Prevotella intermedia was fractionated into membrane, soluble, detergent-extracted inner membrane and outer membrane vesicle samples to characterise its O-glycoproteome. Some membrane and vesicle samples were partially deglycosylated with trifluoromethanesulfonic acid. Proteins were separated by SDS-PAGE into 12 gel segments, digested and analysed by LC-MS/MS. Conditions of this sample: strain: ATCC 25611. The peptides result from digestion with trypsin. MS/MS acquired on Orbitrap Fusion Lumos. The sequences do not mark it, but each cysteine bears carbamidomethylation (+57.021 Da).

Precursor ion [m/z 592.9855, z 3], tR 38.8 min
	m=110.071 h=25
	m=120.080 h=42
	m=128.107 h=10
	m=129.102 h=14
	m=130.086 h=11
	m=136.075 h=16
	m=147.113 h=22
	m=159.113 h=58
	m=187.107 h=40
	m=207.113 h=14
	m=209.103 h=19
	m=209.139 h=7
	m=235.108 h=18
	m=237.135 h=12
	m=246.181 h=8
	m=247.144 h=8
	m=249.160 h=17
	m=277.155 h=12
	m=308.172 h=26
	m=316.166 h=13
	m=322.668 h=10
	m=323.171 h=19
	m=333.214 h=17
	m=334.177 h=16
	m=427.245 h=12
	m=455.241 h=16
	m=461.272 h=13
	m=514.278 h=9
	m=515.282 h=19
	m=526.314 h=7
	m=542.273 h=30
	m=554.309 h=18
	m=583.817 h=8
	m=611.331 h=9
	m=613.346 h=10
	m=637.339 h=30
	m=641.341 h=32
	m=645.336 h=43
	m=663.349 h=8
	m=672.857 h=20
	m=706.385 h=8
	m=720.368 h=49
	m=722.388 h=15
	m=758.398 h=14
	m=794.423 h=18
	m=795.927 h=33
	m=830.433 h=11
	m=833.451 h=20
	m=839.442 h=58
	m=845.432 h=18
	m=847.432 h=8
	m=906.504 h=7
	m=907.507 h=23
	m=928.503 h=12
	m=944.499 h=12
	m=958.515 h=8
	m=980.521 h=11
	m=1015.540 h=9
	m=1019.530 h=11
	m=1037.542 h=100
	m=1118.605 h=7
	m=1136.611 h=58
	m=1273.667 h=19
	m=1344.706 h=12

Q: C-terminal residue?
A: Lysine [K].

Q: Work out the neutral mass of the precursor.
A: 1775.935 Da, obtained as 3 × (m/z − 1.00728).

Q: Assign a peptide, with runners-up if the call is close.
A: VSFVAHVGFLGW(ox)QSVK (probable)

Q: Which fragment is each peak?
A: 110.071 immonium H, 120.080 immonium F, 129.102 y1-H2O, 130.086 y1-NH3, 147.113 y1, 159.113 a2, 187.107 b2, 207.113 int. SF-CO, 209.103 int. AH, 209.139 int. HV-CO, 235.108 int. SF, 237.135 int. HV, 246.181 y2, 247.144 int. FV, 308.172 int. VAH, 316.166 b3-H2O, 323.171 y5-H2O^2+, 333.214 y3, 334.177 b3, 455.241 int. FVAH, 461.272 y4, 613.346 a6, 637.339 y11^2+, 641.341 b6, 645.336 y5-H2O, 663.349 y5, 672.857 y12^2+, 720.368 y6, 722.388 y13^2+, 795.927 y14^2+, 830.433 y15-H2O^2+, 833.451 y7, 839.442 y15^2+, 944.499 b9, 980.521 y8, 1019.530 y9-H2O, 1037.542 y9, 1118.605 y10-H2O, 1136.611 y10, 1273.667 y11, 1344.706 y12

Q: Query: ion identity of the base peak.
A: Ion y9 is the peak at m/z 1037.542: the last 9 residues (GFLGWQSVK), charge 1+.

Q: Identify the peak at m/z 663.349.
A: m/z 663.349: y5, the last 5 residues (WQSVK), charge 1+.

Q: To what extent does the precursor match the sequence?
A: The error is -0.7 ppm, given a calculated m/z of 592.9859.

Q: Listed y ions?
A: y1, y2, y3, y4, y5, y6, y7, y8, y9, y10, y11, y12, y13, y14 and y15.